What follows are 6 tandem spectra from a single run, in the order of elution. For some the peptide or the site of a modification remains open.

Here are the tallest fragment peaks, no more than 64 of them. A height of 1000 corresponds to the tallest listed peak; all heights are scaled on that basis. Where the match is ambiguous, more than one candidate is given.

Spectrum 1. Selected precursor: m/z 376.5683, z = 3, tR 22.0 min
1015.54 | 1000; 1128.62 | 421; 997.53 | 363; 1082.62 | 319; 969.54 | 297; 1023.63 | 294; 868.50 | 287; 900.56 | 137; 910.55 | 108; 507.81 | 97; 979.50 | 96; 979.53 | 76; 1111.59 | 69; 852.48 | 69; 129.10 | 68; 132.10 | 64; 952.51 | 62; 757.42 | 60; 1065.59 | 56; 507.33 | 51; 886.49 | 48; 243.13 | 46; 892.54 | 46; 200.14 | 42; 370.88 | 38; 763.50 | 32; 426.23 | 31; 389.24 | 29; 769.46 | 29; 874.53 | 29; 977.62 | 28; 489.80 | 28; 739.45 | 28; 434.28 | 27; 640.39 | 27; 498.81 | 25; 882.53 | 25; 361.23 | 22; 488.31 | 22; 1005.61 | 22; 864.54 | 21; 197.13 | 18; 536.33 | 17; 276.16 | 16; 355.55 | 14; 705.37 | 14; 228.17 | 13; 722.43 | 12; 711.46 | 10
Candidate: NIRQKVKEL (90%)
Modifications: none
Bonds covered: 6 of 8
Protein match: Clathrin interactor 1 (CLINT1, Q14677)
Position in protein: 127-135
Ions assigned: 132.10 = y1 | 200.14 = a2 | 243.13 = y2-H2O | 361.23 = b6-H2O++ | 389.24 = y3 | 434.28 = b7++ | 488.31 = y4 | 489.80 = b8-H2O++ | 498.81 = b8++ | 507.33 = y8++ | 640.39 = b5 | 711.46 = a6 | 722.43 = b6-NH3 | 739.45 = b6 | 900.56 = y7

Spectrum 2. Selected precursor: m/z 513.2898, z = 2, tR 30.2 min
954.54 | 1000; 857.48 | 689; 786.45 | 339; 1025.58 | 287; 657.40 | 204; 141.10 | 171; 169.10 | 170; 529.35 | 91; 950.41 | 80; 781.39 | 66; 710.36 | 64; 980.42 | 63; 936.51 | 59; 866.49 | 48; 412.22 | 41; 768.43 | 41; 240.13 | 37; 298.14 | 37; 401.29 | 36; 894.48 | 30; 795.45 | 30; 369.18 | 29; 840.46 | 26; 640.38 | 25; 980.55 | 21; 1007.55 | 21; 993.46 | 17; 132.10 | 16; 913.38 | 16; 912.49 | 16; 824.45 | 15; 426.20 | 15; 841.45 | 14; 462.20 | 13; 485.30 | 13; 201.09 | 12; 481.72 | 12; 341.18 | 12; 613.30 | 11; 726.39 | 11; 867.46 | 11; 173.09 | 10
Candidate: APAEQQRLL (99%)
Modifications: none
Bonds covered: 8 of 8
Protein match: RUN domain-containing protein 1 (RUNDC1, Q96C34)
Position in protein: 115-123
Ions assigned: 132.10 = y1 | 141.10 = a2 | 169.10 = b2 | 173.09 = internal-AE-CO | 201.09 = internal-AE | 240.13 = b3 | 298.14 = internal-PAE | 341.18 = a4 | 369.18 = b4 | 401.29 = y3 | 426.20 = internal-PAEQ | 529.35 = y4 | 640.38 = y5-NH3 | 657.40 = y5 | 710.36 = internal-PAEQQR | 768.43 = y6-H2O | 781.39 = b7 | 786.45 = y6 | 840.46 = y7-NH3 | 857.48 = y7 | 866.49 = a8 | 894.48 = b8 | 954.54 = y8 | 1025.58 = precursor

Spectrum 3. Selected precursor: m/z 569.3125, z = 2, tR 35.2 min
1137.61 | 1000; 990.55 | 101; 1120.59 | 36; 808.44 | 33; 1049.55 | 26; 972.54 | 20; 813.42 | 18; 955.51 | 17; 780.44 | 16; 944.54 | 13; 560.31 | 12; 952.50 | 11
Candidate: APRSGRSLFF (60%)
Ions assigned: 560.31 = precursor-H2O++ | 808.44 = b8-NH3 | 813.42 = y7 | 944.54 = a9 | 952.50 = y8-NH3 | 955.51 = b9-NH3 | 972.54 = b9 | 1049.55 = y9-NH3 | 1137.61 = precursor

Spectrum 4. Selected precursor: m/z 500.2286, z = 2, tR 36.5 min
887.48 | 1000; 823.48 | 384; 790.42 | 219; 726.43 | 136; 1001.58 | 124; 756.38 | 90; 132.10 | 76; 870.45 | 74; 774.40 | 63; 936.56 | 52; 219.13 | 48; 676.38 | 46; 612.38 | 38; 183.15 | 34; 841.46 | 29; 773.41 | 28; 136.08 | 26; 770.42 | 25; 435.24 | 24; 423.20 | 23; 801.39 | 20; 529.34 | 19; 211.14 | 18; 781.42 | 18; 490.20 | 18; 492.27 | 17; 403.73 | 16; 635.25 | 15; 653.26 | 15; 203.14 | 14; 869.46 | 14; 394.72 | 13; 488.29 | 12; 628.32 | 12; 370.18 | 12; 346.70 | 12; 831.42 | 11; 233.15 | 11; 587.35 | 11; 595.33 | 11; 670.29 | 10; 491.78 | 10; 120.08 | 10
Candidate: M(ox)PASSYQSL (85%)
Modifications: oxidation on M1
Bonds covered: 4 of 8
Protein match: Hyccin 2 (HYCC2, Q8IXS8)
Position in protein: 195-203
Ions assigned: 132.10 = y1 | 136.08 = imm. Y | 219.13 = y2 | 490.20 = b5 | 635.25 = b6-H2O | 653.26 = b6
Further peaks fit a co-eluting peptide: LPNM(ox)RIGAL [z=2] - 203.14 = y2 | 211.14 = b2 | 529.34 = y5 | 628.32 = b5 | 676.38 = y6 | 790.42 = y7 | 887.48 = y8

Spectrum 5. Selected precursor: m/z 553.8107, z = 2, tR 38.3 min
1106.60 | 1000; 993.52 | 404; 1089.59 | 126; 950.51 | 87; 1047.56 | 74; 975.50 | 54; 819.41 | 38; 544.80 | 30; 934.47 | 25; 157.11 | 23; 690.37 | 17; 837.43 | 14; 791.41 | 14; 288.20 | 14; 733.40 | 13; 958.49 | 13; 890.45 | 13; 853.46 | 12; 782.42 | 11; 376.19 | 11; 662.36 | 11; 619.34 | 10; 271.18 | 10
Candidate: RPAFFAERL (90%)
Modifications: none
Bonds covered: 6 of 8
Protein match: Annexin A7 (ANXA7, P20073)
Position in protein: 417-425
Ions assigned: 271.18 = y2-NH3 | 288.20 = y2 | 544.80 = precursor-H2O++ | 619.34 = b5 | 690.37 = b6 | 782.42 = y6 | 819.41 = b7 | 853.46 = y7 | 950.51 = y8 | 958.49 = b8-NH3 | 1106.60 = precursor

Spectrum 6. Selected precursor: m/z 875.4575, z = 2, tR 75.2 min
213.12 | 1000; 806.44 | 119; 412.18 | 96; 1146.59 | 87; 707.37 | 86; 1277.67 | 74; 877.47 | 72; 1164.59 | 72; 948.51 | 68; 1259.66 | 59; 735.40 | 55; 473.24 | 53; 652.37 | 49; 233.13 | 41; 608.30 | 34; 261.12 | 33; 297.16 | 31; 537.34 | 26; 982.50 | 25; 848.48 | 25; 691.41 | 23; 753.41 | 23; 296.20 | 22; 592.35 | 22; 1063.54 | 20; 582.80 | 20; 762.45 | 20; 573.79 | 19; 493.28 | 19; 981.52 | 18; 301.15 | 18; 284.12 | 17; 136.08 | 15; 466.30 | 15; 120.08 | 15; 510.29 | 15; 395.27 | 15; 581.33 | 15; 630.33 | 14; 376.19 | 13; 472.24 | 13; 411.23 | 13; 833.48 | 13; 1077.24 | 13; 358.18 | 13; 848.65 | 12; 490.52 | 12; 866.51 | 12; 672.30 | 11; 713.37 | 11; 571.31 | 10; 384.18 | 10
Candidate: DPAQPVVVAADTLPYPP (99%)
Modifications: none
Bonds covered: 12 of 16
Protein match: Ribitol 5-phosphate transferase FKRP (FKRP, Q9H9S5)
Position in protein: 74-90
Ions assigned: 136.08 = imm. Y | 213.12 = y2 | 233.13 = internal-PY-CO | 261.12 = internal-PY | 284.12 = b3 | 296.20 = internal-PVV | 297.16 = internal-PAQ | 358.18 = y3-H2O | 376.19 = y3 | 395.27 = internal-PVVV | 412.18 = b4 | 466.30 = internal-PVVVA | 473.24 = y4 | 493.28 = internal-PAQPV | 537.34 = internal-PVVVAA | 592.35 = internal-PAQPVV | 608.30 = b6 | 707.37 = b7 | 806.44 = b8 | 877.47 = b9 | 948.51 = b10 | 1063.54 = b11 | 1146.59 = b12-H2O | 1164.59 = b12 | 1259.66 = b13-H2O | 1277.67 = b13

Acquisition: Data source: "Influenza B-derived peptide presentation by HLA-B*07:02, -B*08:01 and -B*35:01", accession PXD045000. Sample origin: Homo sapiens. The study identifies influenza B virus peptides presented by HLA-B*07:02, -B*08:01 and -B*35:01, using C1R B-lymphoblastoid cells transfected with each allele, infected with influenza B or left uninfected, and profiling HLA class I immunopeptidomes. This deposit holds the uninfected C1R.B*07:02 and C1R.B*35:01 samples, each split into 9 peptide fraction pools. The sample: strain: C1R.B*07:02; material: B-lymphoblastoid cells; genotype: transfected with HLA-B*07:02; treatment: uninfected; extract: HLA class I peptides immunopurified with W6/32 antibody; fraction: pool 3. Keep in mind that nobody digested this sample with a protease before measuring it. The instrument was Q Exactive.